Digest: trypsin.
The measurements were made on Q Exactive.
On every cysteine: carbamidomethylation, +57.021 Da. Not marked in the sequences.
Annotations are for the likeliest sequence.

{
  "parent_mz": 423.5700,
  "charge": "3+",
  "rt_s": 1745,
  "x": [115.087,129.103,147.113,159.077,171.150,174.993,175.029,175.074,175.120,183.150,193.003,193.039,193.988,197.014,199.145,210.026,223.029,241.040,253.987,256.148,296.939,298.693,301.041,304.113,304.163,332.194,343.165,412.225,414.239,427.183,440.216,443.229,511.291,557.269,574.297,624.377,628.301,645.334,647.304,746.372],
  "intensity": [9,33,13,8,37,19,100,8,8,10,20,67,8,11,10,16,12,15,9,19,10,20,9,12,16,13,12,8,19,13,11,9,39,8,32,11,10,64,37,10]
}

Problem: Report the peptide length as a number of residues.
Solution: Its length is 12 residues.

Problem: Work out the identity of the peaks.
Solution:
147.11	y1 +K
332.19	y3 +NA
574.30	y5 +NQ
645.33	y6 +A
414.24	b4
511.29	b5 +P
256.15	b5 2+
624.38	b6 +I
129.10	y1-H2O
443.23	y4-NH3
557.27	y5-NH3

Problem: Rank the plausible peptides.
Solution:
- VKGEPIANQNAK: 99%

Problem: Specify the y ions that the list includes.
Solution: y1, y3, y5 and y6.

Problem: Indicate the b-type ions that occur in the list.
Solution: b4, b5 and b6.

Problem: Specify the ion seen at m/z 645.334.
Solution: m/z 645.334: y6, the last 6 residues (ANQNAK), charge 1+.

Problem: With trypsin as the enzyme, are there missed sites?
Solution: The sequence shows 1: after K2.